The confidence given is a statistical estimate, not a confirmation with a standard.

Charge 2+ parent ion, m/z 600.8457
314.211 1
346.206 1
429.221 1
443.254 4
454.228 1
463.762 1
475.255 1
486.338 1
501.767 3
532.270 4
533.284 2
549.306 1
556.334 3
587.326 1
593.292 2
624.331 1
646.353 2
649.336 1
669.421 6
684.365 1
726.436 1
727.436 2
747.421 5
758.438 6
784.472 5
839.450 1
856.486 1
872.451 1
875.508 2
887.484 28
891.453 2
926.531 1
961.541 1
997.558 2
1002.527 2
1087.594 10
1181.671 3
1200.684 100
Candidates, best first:
1. LK(lac)ELIGEAAGK (0.85)
Formula: C53H93N13O18; Monoisotopic mass: 1199.6762 Da; Matched intensity: 80%; Bond coverage: 9 of 10; From protein: Argininosuccinate lyase (Asl, Q91YI0); Position in protein: 96-106; Precursor neutral mass: 1199.677 Da; Order not shown by the fragments: G10-K11
Peak identities: y4 346.206 | y5 475.255 | y6 532.270 | y8 758.438 | y9 887.484 | y10 1087.594 | b2 314.211 | b3 443.254 | b4 556.334 | b5 669.421 | b6 726.436 | b8 926.531 | b8^2 463.762 | b9 997.558 | p 1200.684

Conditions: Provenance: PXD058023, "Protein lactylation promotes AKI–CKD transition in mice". Species of origin: Mus musculus. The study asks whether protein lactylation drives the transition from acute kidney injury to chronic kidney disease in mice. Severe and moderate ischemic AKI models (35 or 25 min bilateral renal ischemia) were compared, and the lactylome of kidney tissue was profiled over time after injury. Experimental condition: material: kidney. The proteins were cleaved with trypsin. MS used: timsTOF Pro. Note that fragments of known charge are reported as if singly charged.